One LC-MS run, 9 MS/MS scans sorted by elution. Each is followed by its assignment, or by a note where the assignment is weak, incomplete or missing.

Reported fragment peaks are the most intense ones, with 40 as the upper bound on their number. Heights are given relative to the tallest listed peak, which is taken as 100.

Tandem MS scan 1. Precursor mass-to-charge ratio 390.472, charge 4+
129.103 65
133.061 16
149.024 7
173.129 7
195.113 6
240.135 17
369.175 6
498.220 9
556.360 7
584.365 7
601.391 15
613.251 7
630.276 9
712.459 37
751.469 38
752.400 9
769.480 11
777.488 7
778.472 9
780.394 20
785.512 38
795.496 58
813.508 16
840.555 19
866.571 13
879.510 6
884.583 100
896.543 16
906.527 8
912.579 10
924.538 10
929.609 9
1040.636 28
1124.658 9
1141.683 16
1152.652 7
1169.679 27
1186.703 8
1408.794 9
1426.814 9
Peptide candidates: unidentified
Measured neutral mass: 1557.859 Da

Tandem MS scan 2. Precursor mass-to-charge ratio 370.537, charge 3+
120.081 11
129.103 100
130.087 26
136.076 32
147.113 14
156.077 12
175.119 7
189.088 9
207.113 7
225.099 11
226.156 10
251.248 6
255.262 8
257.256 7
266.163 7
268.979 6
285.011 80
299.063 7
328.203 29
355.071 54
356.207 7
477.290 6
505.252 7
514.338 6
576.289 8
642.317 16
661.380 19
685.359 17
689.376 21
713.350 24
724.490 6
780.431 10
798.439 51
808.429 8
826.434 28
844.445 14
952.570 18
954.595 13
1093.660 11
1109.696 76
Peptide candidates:
1. HSFNRAIHK [95%]
Matched intensity: 39%; Bond coverage: 5 of 8; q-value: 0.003; Measured neutral mass: 1108.589 Da
Fragment matches:
120.081 11 immonium F
129.103 100 y1-H2O
130.087 26 y1-NH3
136.076 32 unknown
147.113 14 y1
156.077 12 unknown
175.119 7 unknown
189.088 9 unknown
207.113 7 unknown
225.099 11 b2
226.156 10 unknown
251.248 6 unknown
255.262 8 unknown
257.256 7 unknown
266.163 7 y2-H2O
268.979 6 unknown
285.011 80 unknown
299.063 7 unknown
328.203 29 unknown
355.071 54 unknown
356.207 7 unknown
477.290 6 unknown
505.252 7 unknown
514.338 6 unknown
576.289 8 unknown
642.317 16 b5
661.380 19 unknown
685.359 17 a6
689.376 21 unknown
713.350 24 b6
724.490 6 unknown
780.431 10 unknown
798.439 51 a7
808.429 8 b7-H2O
826.434 28 b7
844.445 14 unknown
952.570 18 unknown
954.595 13 unknown
1093.660 11 unknown
1109.696 76 unknown

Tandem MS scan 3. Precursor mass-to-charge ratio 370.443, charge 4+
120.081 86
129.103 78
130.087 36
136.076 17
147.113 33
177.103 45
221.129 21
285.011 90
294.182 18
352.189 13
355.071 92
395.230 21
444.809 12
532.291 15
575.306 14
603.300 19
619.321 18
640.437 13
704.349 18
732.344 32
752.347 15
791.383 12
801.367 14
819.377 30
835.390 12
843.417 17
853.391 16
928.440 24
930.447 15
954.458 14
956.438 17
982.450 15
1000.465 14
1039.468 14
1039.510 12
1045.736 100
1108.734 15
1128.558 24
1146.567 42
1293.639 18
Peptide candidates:
1. KGFGRGGAESHTFK [99%]
Matched intensity: 37%; Bond coverage: 7 of 13; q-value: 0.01; Measured neutral mass: 1477.743 Da
Fragment matches:
120.081 86 immonium F
129.103 78 y1-H2O
130.087 36 y1-NH3
136.076 17 unknown
147.113 33 y1
177.103 45 unknown
221.129 21 unknown
285.011 90 unknown
294.182 18 y2
352.189 13 unknown
355.071 92 unknown
395.230 21 y3
444.809 12 unknown
532.291 15 y4
575.306 14 unknown
603.300 19 unknown
619.321 18 y5
640.437 13 unknown
704.349 18 unknown
732.344 32 unknown
752.347 15 unknown
791.383 12 unknown
801.367 14 unknown
819.377 30 unknown
835.390 12 unknown
843.417 17 b9-NH3
853.391 16 unknown
928.440 24 unknown
930.447 15 b10-NH3
954.458 14 unknown
956.438 17 unknown
982.450 15 unknown
1000.465 14 unknown
1039.468 14 unknown
1039.510 12 unknown
1045.736 100 unknown
1108.734 15 unknown
1128.558 24 y11-H2O
1146.567 42 y11
1293.639 18 y12

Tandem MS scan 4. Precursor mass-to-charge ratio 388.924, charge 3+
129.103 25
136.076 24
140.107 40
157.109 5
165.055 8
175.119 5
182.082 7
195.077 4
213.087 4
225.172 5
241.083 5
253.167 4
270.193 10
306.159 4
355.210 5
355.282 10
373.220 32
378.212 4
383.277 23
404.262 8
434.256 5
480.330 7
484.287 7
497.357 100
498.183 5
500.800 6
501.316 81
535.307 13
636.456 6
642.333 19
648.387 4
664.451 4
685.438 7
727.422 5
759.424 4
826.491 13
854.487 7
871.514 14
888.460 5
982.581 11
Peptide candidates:
1. RLLPALAARLA [90%]
Matched intensity: 29%; Bond coverage: 4 of 10; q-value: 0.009; Measured neutral mass: 1163.750 Da
Fragment matches:
129.103 25 unknown
136.076 24 unknown
140.107 40 unknown
157.109 5 unknown
165.055 8 unknown
175.119 5 unknown
182.082 7 unknown
195.077 4 unknown
213.087 4 unknown
225.172 5 unknown
241.083 5 unknown
253.167 4 b2-NH3
270.193 10 b2
306.159 4 unknown
355.210 5 unknown
355.282 10 a3
373.220 32 unknown
378.212 4 unknown
383.277 23 b3
404.262 8 unknown
434.256 5 unknown
480.330 7 b4
484.287 7 y5-NH3
497.357 100 unknown
498.183 5 unknown
500.800 6 unknown
501.316 81 y5
535.307 13 unknown
636.456 6 a6
642.333 19 unknown
648.387 4 unknown
664.451 4 b6
685.438 7 y7
727.422 5 unknown
759.424 4 unknown
826.491 13 unknown
854.487 7 unknown
871.514 14 unknown
888.460 5 unknown
982.581 11 unknown

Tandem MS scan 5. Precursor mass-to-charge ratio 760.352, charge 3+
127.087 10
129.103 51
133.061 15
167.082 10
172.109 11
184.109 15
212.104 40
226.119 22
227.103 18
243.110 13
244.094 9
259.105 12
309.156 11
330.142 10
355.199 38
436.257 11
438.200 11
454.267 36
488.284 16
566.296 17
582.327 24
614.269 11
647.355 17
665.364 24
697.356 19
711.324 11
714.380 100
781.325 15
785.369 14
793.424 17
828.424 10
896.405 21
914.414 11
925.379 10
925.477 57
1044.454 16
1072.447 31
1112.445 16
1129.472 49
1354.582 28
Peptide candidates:
1. GSNAEGQHSGFGPQPNPEKVQN [99%]
Matched intensity: 78%; Bond coverage: 11 of 21; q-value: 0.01; Measured neutral mass: 2278.034 Da
Fragment matches:
127.087 10 unknown
129.103 51 unknown
133.061 15 y1
167.082 10 unknown
172.109 11 unknown
184.109 15 PN-CO internal
212.104 40 PN internal
226.119 22 PQ internal
227.103 18 PE internal
243.110 13 y2-H2O
244.094 9 y2-NH3
259.105 12 b3
309.156 11 PNP internal
330.142 10 b4
355.199 38 PEK internal
436.257 11 unknown
438.200 11 PNPE internal
454.267 36 PEKV internal
488.284 16 y4
566.296 17 PNPEK internal
582.327 24 PEKVQ internal
614.269 11 unknown
647.355 17 unknown
665.364 24 PNPEKV internal
697.356 19 y6-NH3
711.324 11 unknown
714.380 100 y6
781.325 15 b8
785.369 14 unknown
793.424 17 unknown
828.424 10 y7
896.405 21 unknown
914.414 11 unknown
925.379 10 b10
925.477 57 y8
1044.454 16 a11
1072.447 31 b11
1112.445 16 b12-NH3
1129.472 49 b12
1354.582 28 b14

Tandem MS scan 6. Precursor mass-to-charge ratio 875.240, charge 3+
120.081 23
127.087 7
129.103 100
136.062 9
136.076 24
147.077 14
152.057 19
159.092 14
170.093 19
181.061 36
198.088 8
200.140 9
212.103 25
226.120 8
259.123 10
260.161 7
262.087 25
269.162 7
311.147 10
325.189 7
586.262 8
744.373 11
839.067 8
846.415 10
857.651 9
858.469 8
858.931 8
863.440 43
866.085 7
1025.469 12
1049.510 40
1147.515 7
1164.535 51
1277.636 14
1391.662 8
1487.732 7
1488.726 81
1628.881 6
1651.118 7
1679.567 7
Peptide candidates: unassigned
Measured neutral mass: 2622.698 Da

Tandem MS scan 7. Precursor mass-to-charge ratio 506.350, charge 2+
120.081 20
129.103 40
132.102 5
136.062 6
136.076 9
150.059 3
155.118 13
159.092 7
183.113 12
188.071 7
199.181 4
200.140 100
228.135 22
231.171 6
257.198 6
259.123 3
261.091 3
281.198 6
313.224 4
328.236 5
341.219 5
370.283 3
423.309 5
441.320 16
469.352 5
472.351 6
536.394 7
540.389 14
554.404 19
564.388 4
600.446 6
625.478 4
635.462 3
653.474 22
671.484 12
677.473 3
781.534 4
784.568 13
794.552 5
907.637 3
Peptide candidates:
1. NIIAKKIVL [95%]
Matched intensity: 49%; Bond coverage: 6 of 8; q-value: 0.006; Measured neutral mass: 1010.685 Da
Fragment matches:
120.081 20 unknown
129.103 40 unknown
132.102 5 y1
136.062 6 unknown
136.076 9 unknown
150.059 3 unknown
155.118 13 unknown
159.092 7 unknown
183.113 12 unknown
188.071 7 unknown
199.181 4 unknown
200.140 100 a2
228.135 22 b2
231.171 6 y2
257.198 6 KK internal
259.123 3 unknown
261.091 3 unknown
281.198 6 unknown
313.224 4 a3
328.236 5 AKK internal
341.219 5 b3
370.283 3 KKI internal
423.309 5 unknown
441.320 16 IAKK internal
469.352 5 KKIV internal
472.351 6 y4
536.394 7 unknown
540.389 14 unknown
554.404 19 unknown
564.388 4 unknown
600.446 6 y5
625.478 4 unknown
635.462 3 unknown
653.474 22 unknown
671.484 12 y6
677.473 3 unknown
781.534 4 b7
784.568 13 y7
794.552 5 unknown
907.637 3 unknown

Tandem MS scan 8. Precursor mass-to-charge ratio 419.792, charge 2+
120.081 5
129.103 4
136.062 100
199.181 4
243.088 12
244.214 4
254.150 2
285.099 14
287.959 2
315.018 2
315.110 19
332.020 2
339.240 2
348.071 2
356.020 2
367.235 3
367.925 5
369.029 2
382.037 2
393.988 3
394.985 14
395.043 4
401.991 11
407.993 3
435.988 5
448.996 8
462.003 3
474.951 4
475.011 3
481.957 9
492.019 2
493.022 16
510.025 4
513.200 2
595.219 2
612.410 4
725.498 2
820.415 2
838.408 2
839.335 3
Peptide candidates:
1. LLGPVLVK [55%]
Measured neutral mass: 837.569 Da
Fragment matches:
120.081 5 unknown
129.103 4 y1-H2O
136.062 100 unknown
199.181 4 a2
243.088 12 unknown
244.214 4 unknown
254.150 2 unknown
285.099 14 unknown
287.959 2 unknown
315.018 2 unknown
315.110 19 unknown
332.020 2 unknown
339.240 2 unknown
348.071 2 unknown
356.020 2 unknown
367.235 3 unknown
367.925 5 unknown
369.029 2 unknown
382.037 2 unknown
393.988 3 unknown
394.985 14 unknown
395.043 4 unknown
401.991 11 unknown
407.993 3 unknown
435.988 5 unknown
448.996 8 unknown
462.003 3 unknown
474.951 4 unknown
475.011 3 unknown
481.957 9 unknown
492.019 2 unknown
493.022 16 unknown
510.025 4 unknown
513.200 2 unknown
595.219 2 unknown
612.410 4 y6
725.498 2 y7
820.415 2 unknown
838.408 2 unknown
839.335 3 unknown

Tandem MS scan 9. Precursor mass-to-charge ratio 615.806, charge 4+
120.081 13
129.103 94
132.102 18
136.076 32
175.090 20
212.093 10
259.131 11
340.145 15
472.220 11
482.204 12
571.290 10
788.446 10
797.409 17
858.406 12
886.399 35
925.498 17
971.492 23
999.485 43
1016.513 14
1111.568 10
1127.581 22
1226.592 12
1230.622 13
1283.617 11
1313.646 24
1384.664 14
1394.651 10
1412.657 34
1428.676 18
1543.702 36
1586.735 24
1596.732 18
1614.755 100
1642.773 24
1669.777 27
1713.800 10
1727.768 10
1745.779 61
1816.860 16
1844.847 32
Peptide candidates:
1. MAHGREGFLKGEDGEMVKLENL [90%]
Matched intensity: 40%; Bond coverage: 9 of 21; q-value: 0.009; Measured neutral mass: 2459.195 Da
Fragment matches:
120.081 13 immonium F
129.103 94 unknown
132.102 18 y1
136.076 32 unknown
175.090 20 a2
212.093 10 unknown
259.131 11 unknown
340.145 15 b3
472.220 11 unknown
482.204 12 unknown
571.290 10 unknown
788.446 10 unknown
797.409 17 unknown
858.406 12 a8
886.399 35 b8
925.498 17 unknown
971.492 23 a9
999.485 43 b9
1016.513 14 unknown
1111.568 10 unknown
1127.581 22 b10
1226.592 12 unknown
1230.622 13 unknown
1283.617 11 unknown
1313.646 24 b12
1384.664 14 unknown
1394.651 10 unknown
1412.657 34 unknown
1428.676 18 b13
1543.702 36 unknown
1586.735 24 unknown
1596.732 18 b15-H2O
1614.755 100 unknown
1642.773 24 unknown
1669.777 27 unknown
1713.800 10 unknown
1727.768 10 b16-H2O
1745.779 61 b16
1816.860 16 a17
1844.847 32 b17

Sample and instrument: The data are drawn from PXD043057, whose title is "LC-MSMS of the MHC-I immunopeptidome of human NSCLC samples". In terms of species, the sample is from Homo sapiens. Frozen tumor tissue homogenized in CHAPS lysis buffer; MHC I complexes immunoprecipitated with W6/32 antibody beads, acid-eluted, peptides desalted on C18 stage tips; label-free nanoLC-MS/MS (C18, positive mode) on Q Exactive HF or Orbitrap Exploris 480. Sample details: material: lung tumor tissue; clinical group: non-small cell lung carcinoma; extract: MHC class I immunoprecipitation (W6/32), eluted peptides. No protease was used to prepare these peptides.